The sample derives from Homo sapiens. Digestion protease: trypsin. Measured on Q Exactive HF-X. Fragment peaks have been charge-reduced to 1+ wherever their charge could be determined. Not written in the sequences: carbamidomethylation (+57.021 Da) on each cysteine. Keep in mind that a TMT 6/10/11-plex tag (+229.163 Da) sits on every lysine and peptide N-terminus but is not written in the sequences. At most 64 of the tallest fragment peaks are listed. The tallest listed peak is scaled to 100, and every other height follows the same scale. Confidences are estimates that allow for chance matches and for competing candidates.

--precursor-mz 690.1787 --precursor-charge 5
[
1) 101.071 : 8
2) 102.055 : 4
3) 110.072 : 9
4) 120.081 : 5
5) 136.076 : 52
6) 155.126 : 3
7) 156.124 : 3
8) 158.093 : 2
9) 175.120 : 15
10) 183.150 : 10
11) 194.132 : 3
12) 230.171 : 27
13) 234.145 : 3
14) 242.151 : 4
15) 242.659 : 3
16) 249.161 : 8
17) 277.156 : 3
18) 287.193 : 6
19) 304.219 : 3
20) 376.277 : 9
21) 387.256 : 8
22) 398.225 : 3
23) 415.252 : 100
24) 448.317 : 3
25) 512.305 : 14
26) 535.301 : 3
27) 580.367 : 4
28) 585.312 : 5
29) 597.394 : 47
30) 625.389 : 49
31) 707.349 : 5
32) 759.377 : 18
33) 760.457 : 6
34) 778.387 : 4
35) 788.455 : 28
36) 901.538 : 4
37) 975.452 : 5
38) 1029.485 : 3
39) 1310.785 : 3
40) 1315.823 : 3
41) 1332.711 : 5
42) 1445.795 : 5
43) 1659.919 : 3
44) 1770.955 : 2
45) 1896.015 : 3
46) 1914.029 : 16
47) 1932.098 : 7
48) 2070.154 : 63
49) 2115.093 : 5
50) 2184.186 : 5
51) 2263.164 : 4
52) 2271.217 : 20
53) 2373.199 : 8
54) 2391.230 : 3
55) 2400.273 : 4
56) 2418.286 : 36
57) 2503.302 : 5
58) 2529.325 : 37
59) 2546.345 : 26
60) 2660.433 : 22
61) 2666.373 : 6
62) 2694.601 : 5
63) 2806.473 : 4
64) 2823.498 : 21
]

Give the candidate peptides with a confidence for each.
{"GQPIYIQFSN(deam)HKELKTDSSPNQAR": "95%"}

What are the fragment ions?
415.25  b2
136.08  Imm-Y
625.39  b4
597.39  a4
2529.33  y18-NH3
2418.29  y17
788.46  b5
230.17  cleaved tag
2546.35  y18
2271.22  y16
759.38  y7
175.12  y1
512.31  b3
110.07  Imm-H
249.16  int. IY-CO
387.26  a2
101.07  Imm-Q
1932.10  y13
287.19  b1
760.46  a5
1445.80  y11
2184.19  y15
585.31  y5
975.45  y9
120.08  Imm-F
1332.71  y10
901.54  b6
102.06  Imm-E
242.15  int. IQ
2400.27  y17-H2O
277.16  int. IY
398.23  b2-NH3
158.09  y1-NH3

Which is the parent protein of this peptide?
Polypyrimidine tract-binding protein 1 (PTBP1, P26599), residues 123 to 146.

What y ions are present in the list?
y1, y5, y7, y9, y10, y11, y13, y15, y16, y17 and y18.